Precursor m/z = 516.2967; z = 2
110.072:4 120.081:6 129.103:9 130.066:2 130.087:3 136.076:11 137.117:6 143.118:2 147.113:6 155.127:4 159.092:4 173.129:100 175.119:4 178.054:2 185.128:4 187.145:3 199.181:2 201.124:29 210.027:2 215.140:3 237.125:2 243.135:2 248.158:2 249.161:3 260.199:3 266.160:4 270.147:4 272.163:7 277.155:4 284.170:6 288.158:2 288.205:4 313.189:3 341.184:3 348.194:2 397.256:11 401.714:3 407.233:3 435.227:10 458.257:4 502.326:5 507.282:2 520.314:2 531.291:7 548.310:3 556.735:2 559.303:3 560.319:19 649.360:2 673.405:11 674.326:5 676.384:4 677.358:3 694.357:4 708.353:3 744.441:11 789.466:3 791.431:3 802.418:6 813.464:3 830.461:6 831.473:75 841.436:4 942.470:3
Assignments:
155.13  y1 +K[Label:13C(6)15N(2)]
284.17  y2 +E
397.26  y3 +L
560.32  y4 +Y
673.41  y5 +I
744.44  y6 +A
831.47  y7 +S
201.12  b2 +SL
288.16  b3 +S
137.12  y1-H2O
266.16  y2-H2O
813.46  y7-H2O
407.23  y7-H2O^2
270.15  b3-H2O
341.18  b4-H2O
173.13  a2
185.13  int(AI)
215.14  int(LE-CO)
243.14  int(LE)
249.16  int(IY-CO)
272.16  int(LSA)
277.16  int(IY)
348.19  int(AIY)
435.23  int(SAIY)
136.08  imm Y
Assignment: SLSAIYLEK[Label:13C(6)15N(2)]
Estimated probability: 99%
Mods: a heavy SILAC label on K9 | Chemical formula: C41[13C]6H78N8[15N]2O15 | Mass error: -0.2 ppm | Matched intensity: 70% | Bond coverage: 7 of 8 | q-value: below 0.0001 | Protein match: Plectin (PLEC, Q15149) | Position in protein: 1216-1224 | Organism: Homo sapiens | Observed mass: 1030.579 Da | Residues whose order the peaks leave open: S1-L2

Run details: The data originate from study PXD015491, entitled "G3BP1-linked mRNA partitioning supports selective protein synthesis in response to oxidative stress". Taxonomy: Homo sapiens. Conditions of this sample: strain: PC-3; material: cells; extract: streptavidin pull-down of APEX-biotinylated proteins; silac mix: light empty-vector APEX control and heavy APEX-G3BP1. Proteins were subjected to digestion with trypsin. The instrument was Orbitrap Fusion Lumos, and the fragmentation method was HCD.